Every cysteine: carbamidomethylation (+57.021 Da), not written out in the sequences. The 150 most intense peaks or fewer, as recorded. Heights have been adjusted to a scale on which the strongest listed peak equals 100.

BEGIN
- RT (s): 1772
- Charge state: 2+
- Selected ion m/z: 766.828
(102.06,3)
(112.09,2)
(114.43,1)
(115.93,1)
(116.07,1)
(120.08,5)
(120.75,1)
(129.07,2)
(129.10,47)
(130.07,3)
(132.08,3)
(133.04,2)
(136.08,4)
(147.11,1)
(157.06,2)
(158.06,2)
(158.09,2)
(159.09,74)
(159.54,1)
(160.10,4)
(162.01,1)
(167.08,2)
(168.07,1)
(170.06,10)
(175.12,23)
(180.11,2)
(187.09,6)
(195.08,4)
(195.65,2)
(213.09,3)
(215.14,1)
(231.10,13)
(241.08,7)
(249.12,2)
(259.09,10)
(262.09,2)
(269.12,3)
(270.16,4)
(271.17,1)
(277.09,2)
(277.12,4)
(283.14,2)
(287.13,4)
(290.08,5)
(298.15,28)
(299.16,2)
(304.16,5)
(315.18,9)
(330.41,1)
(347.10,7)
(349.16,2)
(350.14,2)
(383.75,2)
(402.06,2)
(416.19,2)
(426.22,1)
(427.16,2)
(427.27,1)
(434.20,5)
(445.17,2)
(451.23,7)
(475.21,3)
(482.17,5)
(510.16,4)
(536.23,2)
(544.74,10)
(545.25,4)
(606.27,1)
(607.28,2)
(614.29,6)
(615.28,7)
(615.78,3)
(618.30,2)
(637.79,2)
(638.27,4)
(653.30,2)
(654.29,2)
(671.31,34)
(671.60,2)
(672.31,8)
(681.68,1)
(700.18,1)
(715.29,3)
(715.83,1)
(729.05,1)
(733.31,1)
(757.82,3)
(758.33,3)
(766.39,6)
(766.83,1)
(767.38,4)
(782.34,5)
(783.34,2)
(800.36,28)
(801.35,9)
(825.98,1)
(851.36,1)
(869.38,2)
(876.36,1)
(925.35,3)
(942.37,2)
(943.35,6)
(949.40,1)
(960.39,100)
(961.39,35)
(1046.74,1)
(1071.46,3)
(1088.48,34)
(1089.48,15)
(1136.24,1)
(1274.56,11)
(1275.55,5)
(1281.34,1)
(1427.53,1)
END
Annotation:
m/z 175.12: y(1) +R
m/z 304.16: y(2) +E
m/z 451.23: y(3) +F
m/z 614.29: y(4) +Y
m/z 671.31: y(5) +G
m/z 800.36: y(6) +E
m/z 960.39: y(7) +C
m/z 1088.48: y(8) +K
m/z 544.74: y(8)(2+)
m/z 1274.56: y(9) +W
m/z 637.79: y(9)(2+)
m/z 259.09: b(2) +EE
m/z 445.17: b(3) +W
m/z 158.09: y(1)-NH3
m/z 287.13: y(2)-NH3
m/z 434.20: y(3)-NH3
m/z 653.30: y(5)-H2O
m/z 654.29: y(5)-NH3
m/z 782.34: y(6)-H2O
m/z 942.37: y(7)-H2O
m/z 1071.46: y(8)-NH3
m/z 536.23: y(8)-NH3(2+)
m/z 241.08: b(2)-H2O
m/z 427.16: b(3)-H2O
m/z 715.29: b(5)-H2O
m/z 102.06: a(1)
m/z 231.10: a(2)
m/z 757.82: p-H2O(2+)
m/z 766.83: p(2+)
m/z 249.12: internal-FE-CO
m/z 262.09: internal-CE-CO
m/z 277.12: internal-FE
m/z 290.08: internal-CE
m/z 315.18: internal-WK
m/z 347.10: internal-CEG
m/z 350.14: internal-EGY
m/z 475.21: internal-WKC
m/z 510.16: internal-CEGY
m/z 112.09: R-NH3 immonium
m/z 120.08: F immonium
m/z 133.04: C(cam) immonium
m/z 136.08: Y immonium
m/z 159.09: W immonium
m/z 160.10: W immonium isotope
m/z 545.25: y(8)(2+) isotope
m/z 672.31: y(5) isotope
m/z 783.34: y(6)-H2O isotope
m/z 961.39: y(7) isotope
m/z 1089.48: y(8) isotope
Match: EEWKCEGYFER (confident)
Mods: only the fixed ones
Formula: C68H93N17O22S

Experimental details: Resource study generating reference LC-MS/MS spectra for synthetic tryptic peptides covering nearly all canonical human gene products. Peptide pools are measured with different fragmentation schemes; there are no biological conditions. Experimental condition: run type: standard. Fragmentation | HCD. No biological sample was used; the peptides were synthesised.